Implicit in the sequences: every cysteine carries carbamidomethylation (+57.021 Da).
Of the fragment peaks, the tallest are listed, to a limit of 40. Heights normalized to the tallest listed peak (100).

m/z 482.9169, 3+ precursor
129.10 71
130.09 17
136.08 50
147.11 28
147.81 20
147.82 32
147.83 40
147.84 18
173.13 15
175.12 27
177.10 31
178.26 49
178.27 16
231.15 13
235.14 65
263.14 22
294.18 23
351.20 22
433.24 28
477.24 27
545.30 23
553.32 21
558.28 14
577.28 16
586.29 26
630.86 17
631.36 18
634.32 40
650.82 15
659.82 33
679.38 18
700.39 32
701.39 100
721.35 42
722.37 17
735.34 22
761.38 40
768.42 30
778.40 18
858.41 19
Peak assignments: y1 at 147.11, y2 at 294.18, y5 at 634.32, y6 at 721.35, y7 at 858.41, y10++ at 586.29, y11++ at 659.82, b10++ at 577.28, b11++ at 650.82, y1-H2O at 129.10, y1-NH3 at 130.09, p-NH3+++ at 477.24
Sequence: KFAELHSPNEFK [0.99]
Mods: none; Molecular formula: C67H99N17O19; Calculated mass: 1445.7303 Da; Error: -1.0 ppm; Bond coverage: 7 of 11; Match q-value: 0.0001; Source protein: Cytosolic non-specific dipeptidase (CNDP1, A0A096N137)

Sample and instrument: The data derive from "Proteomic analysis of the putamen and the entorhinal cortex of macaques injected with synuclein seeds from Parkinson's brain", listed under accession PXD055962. The sample: organism: Papio (baboon). Protease for the digest: trypsin. Fragmentation by HCD; spectra measured on Orbitrap Fusion Lumos.